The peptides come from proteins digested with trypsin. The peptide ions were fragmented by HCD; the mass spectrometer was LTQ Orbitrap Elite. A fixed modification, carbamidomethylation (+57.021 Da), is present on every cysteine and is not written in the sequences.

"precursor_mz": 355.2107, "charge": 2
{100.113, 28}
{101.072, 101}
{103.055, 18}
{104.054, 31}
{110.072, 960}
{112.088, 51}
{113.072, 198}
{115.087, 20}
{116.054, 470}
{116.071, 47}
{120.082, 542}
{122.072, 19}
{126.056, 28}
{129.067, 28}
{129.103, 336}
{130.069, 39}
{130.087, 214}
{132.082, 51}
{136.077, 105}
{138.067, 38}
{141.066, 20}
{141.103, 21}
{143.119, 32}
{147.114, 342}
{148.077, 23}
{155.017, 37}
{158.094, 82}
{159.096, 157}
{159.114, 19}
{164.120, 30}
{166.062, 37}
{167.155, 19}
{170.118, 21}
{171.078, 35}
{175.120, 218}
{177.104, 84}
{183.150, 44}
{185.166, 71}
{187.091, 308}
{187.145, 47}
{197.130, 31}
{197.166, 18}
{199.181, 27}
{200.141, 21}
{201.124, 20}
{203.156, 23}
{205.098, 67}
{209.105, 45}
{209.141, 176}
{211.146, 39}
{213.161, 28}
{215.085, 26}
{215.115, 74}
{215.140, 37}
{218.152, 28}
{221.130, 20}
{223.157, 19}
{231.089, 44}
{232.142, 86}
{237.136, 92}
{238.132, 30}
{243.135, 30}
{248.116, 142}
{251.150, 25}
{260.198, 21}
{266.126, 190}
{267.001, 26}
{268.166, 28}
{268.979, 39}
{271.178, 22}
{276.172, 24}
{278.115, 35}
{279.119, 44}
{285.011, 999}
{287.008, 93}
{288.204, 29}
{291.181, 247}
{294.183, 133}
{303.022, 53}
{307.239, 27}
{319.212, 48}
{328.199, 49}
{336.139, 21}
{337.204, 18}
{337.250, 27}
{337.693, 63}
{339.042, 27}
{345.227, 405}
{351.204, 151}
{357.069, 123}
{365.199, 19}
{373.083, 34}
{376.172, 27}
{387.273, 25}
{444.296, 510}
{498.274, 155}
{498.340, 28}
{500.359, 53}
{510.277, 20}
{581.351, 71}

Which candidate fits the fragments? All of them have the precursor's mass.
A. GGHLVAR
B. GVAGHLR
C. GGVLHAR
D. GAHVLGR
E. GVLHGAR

It is D, GAHVLGR.

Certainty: 95%
Peak assignments: a(2) = 101.072, imm. H = 110.072, imm. R-NH3 = 112.088, b(2) = 129.067, y(1)-NH3 = 158.094, y(1) = 175.120, y(2)-NH3 = 215.115, y(2) = 232.142, a(3) = 238.132, b(3)-H2O = 248.116, b(3) = 266.126, y(5)^2 = 291.181, y(3)-NH3 = 328.199, y(3) = 345.227, b(4) = 365.199, y(4) = 444.296, y(5) = 581.351